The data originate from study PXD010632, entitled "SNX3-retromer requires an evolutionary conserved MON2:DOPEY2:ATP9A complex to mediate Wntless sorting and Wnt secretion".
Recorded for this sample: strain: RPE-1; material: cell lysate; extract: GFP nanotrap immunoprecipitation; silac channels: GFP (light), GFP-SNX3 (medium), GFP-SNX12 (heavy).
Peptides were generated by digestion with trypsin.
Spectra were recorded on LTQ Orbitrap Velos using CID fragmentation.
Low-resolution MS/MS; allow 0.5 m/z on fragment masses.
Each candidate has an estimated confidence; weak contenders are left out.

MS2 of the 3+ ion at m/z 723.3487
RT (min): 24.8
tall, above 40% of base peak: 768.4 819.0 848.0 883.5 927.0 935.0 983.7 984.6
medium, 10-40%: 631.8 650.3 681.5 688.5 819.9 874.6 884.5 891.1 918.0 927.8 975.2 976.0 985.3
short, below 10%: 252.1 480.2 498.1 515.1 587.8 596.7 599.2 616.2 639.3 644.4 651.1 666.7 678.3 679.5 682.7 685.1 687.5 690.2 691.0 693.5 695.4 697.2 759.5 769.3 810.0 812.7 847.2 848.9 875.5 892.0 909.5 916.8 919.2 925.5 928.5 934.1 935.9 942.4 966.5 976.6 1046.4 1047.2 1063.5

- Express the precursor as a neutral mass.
  The calculation (m/z − 1.00728) × 3 returns 2167.024 Da.

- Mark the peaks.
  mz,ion
252.1,y2
976.6,y9
1063.5,y10
631.8,y12++
681.5,y13++
768.4,y15++
819.0,y16++
883.5,y17++
927.0,y18++
983.7,y19++
874.6,y17-H2O++
918.0,y18-H2O++
975.2,y19-H2O++

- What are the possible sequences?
  SNNSETSSVAQSGSESK(+8.01)VEPK(+8.01)
Conf.: firm

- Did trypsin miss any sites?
  There are none.